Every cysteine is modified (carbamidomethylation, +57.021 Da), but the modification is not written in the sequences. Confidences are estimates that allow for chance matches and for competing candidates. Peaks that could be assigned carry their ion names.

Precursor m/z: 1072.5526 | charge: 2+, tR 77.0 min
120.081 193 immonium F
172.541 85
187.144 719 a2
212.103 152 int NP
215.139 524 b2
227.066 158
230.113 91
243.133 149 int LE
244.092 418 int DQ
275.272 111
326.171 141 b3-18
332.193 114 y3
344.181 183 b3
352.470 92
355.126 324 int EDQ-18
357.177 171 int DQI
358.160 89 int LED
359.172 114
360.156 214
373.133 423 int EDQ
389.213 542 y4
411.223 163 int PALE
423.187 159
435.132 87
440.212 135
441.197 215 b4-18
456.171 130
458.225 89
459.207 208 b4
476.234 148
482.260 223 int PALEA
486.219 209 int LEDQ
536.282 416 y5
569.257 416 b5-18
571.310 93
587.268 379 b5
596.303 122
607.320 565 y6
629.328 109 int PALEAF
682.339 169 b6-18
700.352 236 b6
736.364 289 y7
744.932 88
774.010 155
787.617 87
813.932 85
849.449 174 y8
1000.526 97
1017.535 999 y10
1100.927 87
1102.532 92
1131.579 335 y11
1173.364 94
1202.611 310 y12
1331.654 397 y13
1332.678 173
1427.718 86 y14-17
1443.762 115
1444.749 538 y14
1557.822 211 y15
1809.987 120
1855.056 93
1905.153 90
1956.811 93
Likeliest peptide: TLEDQIIQ(+0.98)ANPALEAFGNAK
Est. probability: 99%
Molecular formula: C94H150N24O33
Calculated mass: 2143.0797 Da
Share of listed intensity explained: 77%

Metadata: Sampled organism(s): Homo sapiens. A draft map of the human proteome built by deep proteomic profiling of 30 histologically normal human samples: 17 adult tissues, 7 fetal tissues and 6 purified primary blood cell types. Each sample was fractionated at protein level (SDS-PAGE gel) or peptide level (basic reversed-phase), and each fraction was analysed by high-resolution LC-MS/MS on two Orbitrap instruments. Fragment ions were generated by HCD.